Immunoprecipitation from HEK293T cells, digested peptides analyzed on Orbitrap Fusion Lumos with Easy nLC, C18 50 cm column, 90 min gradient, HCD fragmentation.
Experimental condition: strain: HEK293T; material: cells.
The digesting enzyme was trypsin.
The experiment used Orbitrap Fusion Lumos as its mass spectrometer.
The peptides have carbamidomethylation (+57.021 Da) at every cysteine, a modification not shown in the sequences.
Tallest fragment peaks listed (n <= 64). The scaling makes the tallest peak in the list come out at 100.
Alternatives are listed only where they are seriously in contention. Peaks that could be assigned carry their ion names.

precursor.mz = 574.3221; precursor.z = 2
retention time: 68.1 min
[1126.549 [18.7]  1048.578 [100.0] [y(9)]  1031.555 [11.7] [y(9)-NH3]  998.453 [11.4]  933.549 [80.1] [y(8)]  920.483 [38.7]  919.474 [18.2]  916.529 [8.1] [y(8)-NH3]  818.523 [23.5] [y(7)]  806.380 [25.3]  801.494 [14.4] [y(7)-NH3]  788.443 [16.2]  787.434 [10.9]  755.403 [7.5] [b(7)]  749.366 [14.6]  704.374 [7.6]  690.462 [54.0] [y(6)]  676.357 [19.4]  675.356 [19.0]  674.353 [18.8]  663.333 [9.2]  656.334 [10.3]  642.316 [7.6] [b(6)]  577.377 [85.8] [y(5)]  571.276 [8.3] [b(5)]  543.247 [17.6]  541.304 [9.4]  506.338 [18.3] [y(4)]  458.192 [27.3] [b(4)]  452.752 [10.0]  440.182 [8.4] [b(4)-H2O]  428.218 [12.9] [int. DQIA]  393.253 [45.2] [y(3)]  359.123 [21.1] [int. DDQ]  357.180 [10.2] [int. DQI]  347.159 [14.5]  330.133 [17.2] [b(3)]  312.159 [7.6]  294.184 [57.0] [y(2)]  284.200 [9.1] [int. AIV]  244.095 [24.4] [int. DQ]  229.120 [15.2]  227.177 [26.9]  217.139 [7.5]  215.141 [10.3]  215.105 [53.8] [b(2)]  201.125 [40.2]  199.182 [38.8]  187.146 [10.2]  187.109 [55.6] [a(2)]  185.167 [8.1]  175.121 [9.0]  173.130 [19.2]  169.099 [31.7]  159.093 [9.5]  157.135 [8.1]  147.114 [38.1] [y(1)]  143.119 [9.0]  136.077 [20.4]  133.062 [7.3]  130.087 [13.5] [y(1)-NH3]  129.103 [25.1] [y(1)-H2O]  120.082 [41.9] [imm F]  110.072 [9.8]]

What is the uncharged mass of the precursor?
1146.630 Da, where the mass equals 2 times (m/z − 1.00728).

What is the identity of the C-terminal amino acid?
That is lysine (K).

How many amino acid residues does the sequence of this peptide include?
10 amino acid residues.

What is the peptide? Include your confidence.
VDDQIAIVFK
ID confidence: 99%

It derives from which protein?
Serine/threonine-protein phosphatase 2A activator (PTPA, Q15257), residues 209 to 218.

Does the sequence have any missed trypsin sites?
None.

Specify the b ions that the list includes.
b2, b3, b4, b5, b6 and b7.